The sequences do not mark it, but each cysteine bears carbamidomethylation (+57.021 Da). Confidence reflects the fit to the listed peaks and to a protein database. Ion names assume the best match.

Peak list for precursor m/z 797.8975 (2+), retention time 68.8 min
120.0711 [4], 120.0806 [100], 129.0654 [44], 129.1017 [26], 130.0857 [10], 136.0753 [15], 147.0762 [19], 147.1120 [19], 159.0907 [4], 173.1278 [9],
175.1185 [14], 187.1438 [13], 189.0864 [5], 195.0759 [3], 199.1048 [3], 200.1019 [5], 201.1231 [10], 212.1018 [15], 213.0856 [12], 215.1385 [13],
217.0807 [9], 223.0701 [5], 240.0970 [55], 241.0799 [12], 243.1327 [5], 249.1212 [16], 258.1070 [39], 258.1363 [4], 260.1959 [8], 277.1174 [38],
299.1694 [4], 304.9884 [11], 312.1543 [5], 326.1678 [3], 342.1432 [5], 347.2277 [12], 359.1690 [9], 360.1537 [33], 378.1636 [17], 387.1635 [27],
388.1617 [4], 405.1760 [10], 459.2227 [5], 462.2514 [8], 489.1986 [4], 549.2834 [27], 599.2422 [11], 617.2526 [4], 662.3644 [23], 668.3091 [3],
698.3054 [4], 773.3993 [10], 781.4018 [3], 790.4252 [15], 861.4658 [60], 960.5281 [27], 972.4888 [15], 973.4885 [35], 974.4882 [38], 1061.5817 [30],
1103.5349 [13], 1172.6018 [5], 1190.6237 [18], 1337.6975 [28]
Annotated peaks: {"147.1120": "y_1", "260.1959": "y_2", "347.2277": "y_3", "462.2514": "y_4", "549.2834": "y_5", "662.3644": "y_6", "790.4252": "y_7", "861.4658": "y_8", "960.5281": "y_9", "1061.5817": "y_10", "1190.6237": "y_11", "1337.6975": "y_12", "258.1070": "b_2", "405.1760": "b_3", "129.1017": "y_1-H2O", "130.0857": "y_1-NH3", "773.3993": "y_7-NH3", "1172.6018": "y_11-H2O", "240.0970": "b_2-H2O", "241.0799": "b_2-NH3", "387.1635": "b_3-H2O", "617.2526": "b_5-H2O", "173.1278": "int. TV-CO", "200.1019": "int. AQ", "201.1231": "int. TV", "249.1212": "int. FE-CO", "277.1174": "int. FE", "299.1694": "int. VAQ", "360.1537": "int. FET-H2O", "378.1636": "int. FET", "120.0806": "immonium F"}
Sequence: EQFETVAQLSDSLK (prob. 0.99)
PTMs: none
Formula: C69H111N17O26
Calculated mass: 1593.7886 Da
Error: -5.1 ppm
Share of listed intensity explained: 67%
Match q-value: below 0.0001
Order not fixed by the main ion series: E1-Q2

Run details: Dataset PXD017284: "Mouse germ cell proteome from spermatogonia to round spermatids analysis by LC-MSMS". The sample is from Mus musculus. Sample conditions: material: male germ cells; fraction: fraction 1. Protease used: trypsin. Acquisition: HCD on Q Exactive HF.